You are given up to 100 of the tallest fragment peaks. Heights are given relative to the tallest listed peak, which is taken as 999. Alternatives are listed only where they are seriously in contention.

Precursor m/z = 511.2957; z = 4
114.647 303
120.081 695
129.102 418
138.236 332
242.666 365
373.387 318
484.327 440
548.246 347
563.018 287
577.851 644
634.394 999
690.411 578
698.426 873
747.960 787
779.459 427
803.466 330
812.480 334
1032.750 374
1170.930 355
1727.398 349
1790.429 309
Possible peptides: {"FGTNQVQLGDRLTKPLVR": 0.90}
PTMs: none
Calculated mass: 2041.1433 Da
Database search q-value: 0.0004
Protein match: 4Fe-4S dicluster domain-containing protein (CPZ25_006590, A0A4P9C6H4)
Protein positions: 735-752
Species: Eubacterium maltosivorans
Order taken from the database: F1-Q5, G9-K14, P15-R18
Assigned peaks:
y4	484.327
y4++	242.666
y10++	577.851
y11++	634.394
y12++	698.426
y13++	747.960
b5	548.246
Imm-F	120.081

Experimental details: This sample is of Eubacterium maltosivorans origin. Recorded for this sample: material: cells; medium: basal medium with 2.5 g/L peptone and 2.5 g/L yeast extract; treatment: betaine; dose: 20 mM; time: late exponential phase. The sample was digested using trypsin. Measured on Orbitrap Exploris 480 (HCD).